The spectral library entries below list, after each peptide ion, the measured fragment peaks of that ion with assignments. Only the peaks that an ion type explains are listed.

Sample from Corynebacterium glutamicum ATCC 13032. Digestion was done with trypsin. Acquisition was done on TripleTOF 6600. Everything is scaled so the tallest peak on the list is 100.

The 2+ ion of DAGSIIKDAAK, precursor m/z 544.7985
129.103[66] y1-H2O | 147.113[44] y1 | 159.077[100] a2 | 187.074[72] b2 | 218.150[20] y2 | 244.093[69] b3 | 258.141[14] y5-NH3++ | 272.162[20] y3-NH3 | 313.122[15] b4-H2O | 331.131[30] b4
386.205[35] y4-H2O | 404.217[38] y4 | 532.312[35] y5 | 628.369[13] y6-NH3 | 645.399[20] y6 | 758.475[15] y7
Probability: 99%

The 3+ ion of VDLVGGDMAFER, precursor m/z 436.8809
158.093[19] y1-NH3 | 175.120[100] y1 | 304.159[31] y2 | 328.189[37] b3 | 329.145[17] int(VGGD) | 427.251[22] b4 | 451.234[51] y3 | 522.269[44] y4 | 653.301[33] y5
Probability: 99%